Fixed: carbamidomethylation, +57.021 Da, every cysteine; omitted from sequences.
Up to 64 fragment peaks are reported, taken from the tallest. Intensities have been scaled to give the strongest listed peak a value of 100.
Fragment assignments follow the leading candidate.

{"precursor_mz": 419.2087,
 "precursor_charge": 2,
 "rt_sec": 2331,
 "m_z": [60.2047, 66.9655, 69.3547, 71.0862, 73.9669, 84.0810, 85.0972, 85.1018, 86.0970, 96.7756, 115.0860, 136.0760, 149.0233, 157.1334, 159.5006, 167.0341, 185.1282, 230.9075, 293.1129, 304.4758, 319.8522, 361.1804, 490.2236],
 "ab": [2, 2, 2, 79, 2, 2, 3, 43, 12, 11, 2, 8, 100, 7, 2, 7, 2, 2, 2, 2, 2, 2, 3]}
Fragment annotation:
* 361.1804 = y3 +EGR
* 490.2236 = y4 +E
* 185.1282 = b2 +LA
* 157.1334 = a2
* 86.0970 = imm(L/I)
* 136.0760 = imm(Y)
Match: LAYEEGR (strong)
Molecular formula: C36H56N10O13
Calculated mass: 836.4028 Da
Bonds covered: 3 of 6
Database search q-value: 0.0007
From protein: Dihydroorotase (pyrC, P25995)

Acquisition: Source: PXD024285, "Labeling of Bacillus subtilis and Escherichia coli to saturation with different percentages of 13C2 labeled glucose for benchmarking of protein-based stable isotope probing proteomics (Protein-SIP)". Species listed for the study: Escherichia coli and Bacillus subtilis subsp. subtilis 6051-HGW. Sample details: strain: ATCC 6051; material: cells; medium: Bacillus minimal medium with glucose; treatment: glucose-2-13C labeling; dose: 0% 13C2 glucose (natural abundance). The peptides come from proteins digested with trypsin. Mass spectrometer: Q Exactive Plus. Fragmentation method: HCD.